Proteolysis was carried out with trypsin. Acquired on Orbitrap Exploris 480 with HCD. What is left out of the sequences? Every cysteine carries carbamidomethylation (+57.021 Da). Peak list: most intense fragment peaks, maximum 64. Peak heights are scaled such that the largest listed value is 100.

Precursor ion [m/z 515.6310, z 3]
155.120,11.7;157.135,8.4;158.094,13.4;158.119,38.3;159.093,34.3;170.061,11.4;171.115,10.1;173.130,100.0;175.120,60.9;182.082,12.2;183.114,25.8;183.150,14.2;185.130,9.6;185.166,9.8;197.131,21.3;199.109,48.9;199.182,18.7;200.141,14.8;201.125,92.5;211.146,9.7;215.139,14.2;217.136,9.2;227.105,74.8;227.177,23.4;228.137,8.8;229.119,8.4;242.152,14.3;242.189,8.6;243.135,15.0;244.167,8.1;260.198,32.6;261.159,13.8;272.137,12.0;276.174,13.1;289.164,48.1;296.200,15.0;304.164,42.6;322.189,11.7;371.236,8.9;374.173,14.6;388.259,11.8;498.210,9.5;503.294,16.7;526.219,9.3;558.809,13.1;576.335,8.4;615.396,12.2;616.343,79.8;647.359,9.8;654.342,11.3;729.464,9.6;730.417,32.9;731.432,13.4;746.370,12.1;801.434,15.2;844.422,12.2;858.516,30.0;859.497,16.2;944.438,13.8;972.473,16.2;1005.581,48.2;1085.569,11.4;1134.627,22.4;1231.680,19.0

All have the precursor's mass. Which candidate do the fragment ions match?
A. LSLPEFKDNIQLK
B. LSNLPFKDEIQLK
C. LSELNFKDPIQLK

Best fit: A
Matched b and y ions by option: 10 for A, 3 for B and 3 for C.

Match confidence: 99%
What each peak is: 173.13 [a2] | 201.13 [b2] | 616.34 [y10(2+)] | 1005.58 [y8] | 730.42 [y6] | 260.20 [y2] | 858.52 [y7] | 183.11 [b2-H2O] | 1134.63 [y9] | 1231.68 [y10] | 503.29 [y8(2+)] | 296.20 [b3-H2O] | 374.17 [internal-PEF] | 558.81 [y9-H2O(2+)] | 388.26 [y3] | 371.24 [y3-NH3] | 242.19 [y2-H2O]